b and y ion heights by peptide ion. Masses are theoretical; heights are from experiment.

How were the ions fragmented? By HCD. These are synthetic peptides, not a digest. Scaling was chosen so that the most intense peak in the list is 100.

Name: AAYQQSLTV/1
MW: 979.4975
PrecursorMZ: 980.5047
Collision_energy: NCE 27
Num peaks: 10
219.13 12 y2
306.14 25 b3
434.20 77 b4
547.31 44 y5
562.26 100 b5
649.29 79 b6
675.37 24 y6
762.38 82 b7
838.43 17 y7
863.43 65 b8

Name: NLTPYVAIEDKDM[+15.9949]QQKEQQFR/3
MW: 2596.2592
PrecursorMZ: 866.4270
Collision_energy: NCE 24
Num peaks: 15
228.13 51 b2
329.18 30 b3
578.30 1 y4
619.80 3 y9++
688.37 3 b6
707.35 1 y5
741.36 3 y11++
798.88 3 y12++
863.40 4 y13++
919.94 5 y14++
955.46 14 y15++
1004.99 5 y16++
1086.52 4 y17++
1135.05 100 y18++
1185.57 23 y19++

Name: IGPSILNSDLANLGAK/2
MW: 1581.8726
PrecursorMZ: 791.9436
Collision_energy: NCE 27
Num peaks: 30
147.11 4 y1
171.11 2 b2
218.15 3 y2
268.17 2 b3
275.17 14 y3
355.20 12 b4
388.26 8 y4
468.28 17 b5
502.30 10 y5
573.34 12 y6
581.37 7 b6
614.85 2 y12++
686.42 12 y7
695.41 2 b7
706.89 100 y14++
735.40 37 y15++
782.44 2 b8
801.45 16 y8
888.48 32 y9
897.47 3 b9
1002.52 74 y10
1010.55 1 b10
1081.59 2 b11
1115.61 95 y11
1195.63 3 b12
1228.69 17 y12
1308.72 2 b13
1315.72 10 y13
1412.77 3 y14
1469.80 3 y15

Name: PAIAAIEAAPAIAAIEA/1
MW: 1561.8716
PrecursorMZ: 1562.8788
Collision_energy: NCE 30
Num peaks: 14
169.10 18 b2
282.18 39 b3
353.22 70 b4
424.26 100 b5
537.34 50 b6
666.38 67 b7
737.42 92 b8
755.43 24 y8
808.46 73 b9
826.47 5 y9
905.51 6 b10
976.55 13 b11
1089.63 11 b12
1160.67 7 b13

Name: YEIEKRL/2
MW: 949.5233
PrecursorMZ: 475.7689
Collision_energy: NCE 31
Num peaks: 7
293.11 46 b2
329.72 13 y5++
394.24 11 y6++
416.30 28 y3
545.34 52 y4
658.42 100 y5
787.47 37 y6

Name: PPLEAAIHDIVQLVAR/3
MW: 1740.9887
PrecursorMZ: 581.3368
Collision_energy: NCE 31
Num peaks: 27
175.12 11 y1
195.11 2 b2
246.16 3 y2
308.20 3 b3
345.22 7 y3
415.23 15 b8++
437.24 8 b4
458.31 16 y4
472.75 100 b9++
508.28 2 b5
525.81 21 y9++
529.29 30 b10++
578.82 12 b11++
579.31 23 b6
582.35 7 y10++
586.37 42 y5
642.85 8 b12++
653.39 4 y12++
685.44 47 y6
692.40 26 b7
717.91 15 y13++
774.45 17 y14++
798.52 29 y7
822.98 31 y15++
913.55 42 y8
944.48 3 b9
1050.61 16 y9

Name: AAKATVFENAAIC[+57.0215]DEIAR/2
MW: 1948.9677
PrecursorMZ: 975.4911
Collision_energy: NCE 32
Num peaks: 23
175.12 21 y1
246.16 4 y2
271.18 20 b3
342.21 56 b4
359.24 12 y3
443.26 31 b5
488.28 35 y4
542.33 39 b6
603.31 6 y5
689.40 6 b7
763.34 36 y6
818.44 6 b8
876.42 28 y7
904.45 29 y16++
932.48 6 b9
939.97 4 y17++
947.46 47 y8
1018.50 40 y9
1132.54 46 y10
1261.58 46 y11
1408.65 100 y12
1507.72 26 y13
1608.77 30 y14

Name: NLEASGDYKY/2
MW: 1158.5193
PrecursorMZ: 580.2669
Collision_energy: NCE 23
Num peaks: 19
182.08 8 y1
228.13 53 b2
310.18 6 y2
357.18 22 b3
428.21 8 b4
473.24 9 y3
489.73 3 b9++
515.25 3 b5
523.25 8 y9++
572.27 4 b6
588.27 2 y4
645.29 11 y5
687.29 4 b7
732.32 26 y6
803.36 52 y7
850.36 5 b8
932.40 100 y8
978.45 3 b9
1045.48 2 y9

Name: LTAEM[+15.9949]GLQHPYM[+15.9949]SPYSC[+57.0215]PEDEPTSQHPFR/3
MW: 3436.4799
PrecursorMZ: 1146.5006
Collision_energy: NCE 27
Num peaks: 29
175.12 11 y1
215.14 8 b2
415.22 8 b4
419.24 72 y3
485.25 31 y8++
549.77 22 y9++
556.30 30 y4
684.36 12 y5
720.33 88 y12++
771.39 19 y6
800.35 33 y13++
843.86 19 y14++
860.42 12 b8
969.49 100 y8
973.92 33 y16++
997.48 30 b9
999.92 9 b17++
1017.44 14 y17++
1098.53 38 y9
1170.48 8 b20++
1213.56 30 y10
1221.01 20 y20++
1235.01 11 b21++
1342.60 11 y11
1404.63 9 b12
1439.66 89 y12
1491.66 17 b13
1599.69 11 y13
1998.84 11 b17